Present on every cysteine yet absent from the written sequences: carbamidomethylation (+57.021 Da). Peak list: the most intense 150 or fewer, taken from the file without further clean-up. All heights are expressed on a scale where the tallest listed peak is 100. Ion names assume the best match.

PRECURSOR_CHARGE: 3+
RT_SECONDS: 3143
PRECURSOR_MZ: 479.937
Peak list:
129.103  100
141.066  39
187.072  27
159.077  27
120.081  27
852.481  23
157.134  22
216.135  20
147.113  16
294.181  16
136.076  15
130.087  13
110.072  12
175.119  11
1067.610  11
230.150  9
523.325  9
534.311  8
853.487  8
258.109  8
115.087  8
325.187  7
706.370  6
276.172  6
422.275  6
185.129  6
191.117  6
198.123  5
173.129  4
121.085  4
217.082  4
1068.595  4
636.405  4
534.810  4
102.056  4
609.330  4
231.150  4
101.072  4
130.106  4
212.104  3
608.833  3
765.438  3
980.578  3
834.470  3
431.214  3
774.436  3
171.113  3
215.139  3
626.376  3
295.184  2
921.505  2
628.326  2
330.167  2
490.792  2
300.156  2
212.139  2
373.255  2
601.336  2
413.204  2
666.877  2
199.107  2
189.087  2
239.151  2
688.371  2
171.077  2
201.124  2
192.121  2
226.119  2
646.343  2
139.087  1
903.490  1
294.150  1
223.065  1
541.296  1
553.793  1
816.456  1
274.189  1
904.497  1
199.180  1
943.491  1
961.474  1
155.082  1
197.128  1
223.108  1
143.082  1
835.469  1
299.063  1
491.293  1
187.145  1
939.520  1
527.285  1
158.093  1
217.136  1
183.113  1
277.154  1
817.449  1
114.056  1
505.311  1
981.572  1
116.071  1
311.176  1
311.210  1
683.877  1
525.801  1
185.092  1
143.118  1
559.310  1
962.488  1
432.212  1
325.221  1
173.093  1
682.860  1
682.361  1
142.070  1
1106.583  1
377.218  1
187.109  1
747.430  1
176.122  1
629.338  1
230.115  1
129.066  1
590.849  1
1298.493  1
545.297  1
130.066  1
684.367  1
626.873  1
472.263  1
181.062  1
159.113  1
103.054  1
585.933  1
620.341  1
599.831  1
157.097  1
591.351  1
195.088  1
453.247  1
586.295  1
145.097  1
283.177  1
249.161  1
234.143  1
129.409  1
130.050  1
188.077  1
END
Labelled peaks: y1 (147.113), y2 (294.181), y3 (422.275), y4 (523.325), y5 (636.405), y7 (852.481), y8 (980.578), y8^2 (490.792), y9 (1067.610), y9^2 (534.311), y10^2 (590.849), y11^2 (626.376), y12^2 (683.877), b2 (187.072), b3 (258.109), b12^2 (646.343), y1-H2O (129.103), y1-NH3 (130.087), y2-H2O (276.172), y2-NH3 (277.154), y4-H2O (505.311), y6-H2O (747.430), y7-H2O (834.470), y9-NH3^2 (525.801), a2 (159.077), a3 (230.115), int DAI (300.156), int SEL (330.167), int TKF (377.218), int SELT (431.214), int SKSE (432.212), E immonium (102.056), F immonium (120.081), F immonium+i (121.085), b2+i (188.077), y2+i (295.184), y8^2+i (491.293), y9^2+i (534.810), y10^2+i (591.351), y11^2+i (626.873), y7-H2O+i (835.469), y7+i (853.487), y8+i (981.572)
Leading candidate: ADAISKSELTKFK
Estimated probability: 99%
PTMs: none | Calculated mass: 1436.7875 Da | Explained intensity: 54% | Protein match: Septin-6 (SEPTIN6, Q14141) | Position in protein: 186-198 | Species: Homo sapiens | Neutral mass: 1436.789 Da | Residues the ladder does not order: S7-E8

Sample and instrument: The sample under study is from Homo sapiens. The digesting enzyme was trypsin. MS2 fragmentation method: HCD.